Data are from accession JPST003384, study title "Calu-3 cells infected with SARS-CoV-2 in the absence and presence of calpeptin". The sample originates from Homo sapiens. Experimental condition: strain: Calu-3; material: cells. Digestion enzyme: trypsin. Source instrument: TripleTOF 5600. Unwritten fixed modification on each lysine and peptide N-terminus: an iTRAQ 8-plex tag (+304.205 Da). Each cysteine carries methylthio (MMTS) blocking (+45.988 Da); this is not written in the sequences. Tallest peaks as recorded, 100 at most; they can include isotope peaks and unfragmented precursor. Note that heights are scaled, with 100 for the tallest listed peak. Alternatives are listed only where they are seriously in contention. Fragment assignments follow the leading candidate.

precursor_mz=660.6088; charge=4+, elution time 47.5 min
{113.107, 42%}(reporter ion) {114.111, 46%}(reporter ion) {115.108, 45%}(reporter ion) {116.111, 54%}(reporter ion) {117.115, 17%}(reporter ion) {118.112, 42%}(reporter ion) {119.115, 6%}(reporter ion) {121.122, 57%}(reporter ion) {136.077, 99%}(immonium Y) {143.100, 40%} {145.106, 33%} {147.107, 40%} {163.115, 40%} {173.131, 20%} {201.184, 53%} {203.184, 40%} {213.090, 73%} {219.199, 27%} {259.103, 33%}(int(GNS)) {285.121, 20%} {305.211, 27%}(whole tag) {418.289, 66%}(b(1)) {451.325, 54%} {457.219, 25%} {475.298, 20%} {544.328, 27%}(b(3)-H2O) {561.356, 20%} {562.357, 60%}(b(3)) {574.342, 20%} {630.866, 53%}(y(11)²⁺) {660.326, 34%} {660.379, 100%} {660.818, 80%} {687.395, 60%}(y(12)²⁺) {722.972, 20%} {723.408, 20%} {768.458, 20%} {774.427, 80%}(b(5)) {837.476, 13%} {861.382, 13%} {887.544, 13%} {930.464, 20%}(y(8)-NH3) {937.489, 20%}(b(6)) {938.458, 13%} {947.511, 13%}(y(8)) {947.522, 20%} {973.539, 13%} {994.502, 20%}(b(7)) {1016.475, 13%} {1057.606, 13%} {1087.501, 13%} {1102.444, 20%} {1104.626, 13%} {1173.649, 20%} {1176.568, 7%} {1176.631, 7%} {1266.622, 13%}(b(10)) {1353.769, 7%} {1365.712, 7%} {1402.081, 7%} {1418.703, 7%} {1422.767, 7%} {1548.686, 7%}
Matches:
#1 LGSPDYGNSALLSLPGYRPTTR (confidence 0.90)
Modified residues: only the fixed ones
Molecular formula: C110[13C]7H187N32[15N]O36
Calculated monoisotopic mass: 2638.4022 Da
Intensity explained: 47%
Cleavages seen: 8 of 21
From protein: Nuclear mitotic apparatus protein 1 (NUMA1, Q14980)
Residues: 1860-1881
Protein's organism: Homo sapiens
Measured neutral mass: 2638.406 Da
Order taken from the database: G2-S3, P4-D5, N8-A10, L12-L14, P15-R22